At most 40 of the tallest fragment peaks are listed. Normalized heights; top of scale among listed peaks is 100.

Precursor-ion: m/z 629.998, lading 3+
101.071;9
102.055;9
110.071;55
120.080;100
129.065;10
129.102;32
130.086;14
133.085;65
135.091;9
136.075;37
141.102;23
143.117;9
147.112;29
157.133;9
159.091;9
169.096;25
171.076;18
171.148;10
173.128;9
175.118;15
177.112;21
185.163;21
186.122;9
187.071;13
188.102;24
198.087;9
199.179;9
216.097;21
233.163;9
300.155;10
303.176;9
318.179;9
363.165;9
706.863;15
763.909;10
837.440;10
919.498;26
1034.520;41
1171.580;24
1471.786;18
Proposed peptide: NTFIGLAHN[+0.9840]TMGTLLAGR (90%)
PTMs: deamidation on N9
Molecular formula: C82H134N24O25S
Calculated monoisotopic mass: 1886.9673 Da
Interpreted peaks: 101.071 internal-AG-CO, 110.071 imm H, 120.080 imm F, 129.065 internal-AG, 175.118 y1, 188.102 a2, 198.087 b2-H2O, 216.097 b2, 303.176 y3, 318.179 internal-FIG, 363.165 b3, 706.863 y14++, 919.498 y9, 1034.520 y10, 1171.580 y11

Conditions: Cleaved with trypsin. Instrument of acquisition: Q Exactive. The software merged each recognised isotope cluster into one peak at charge 1.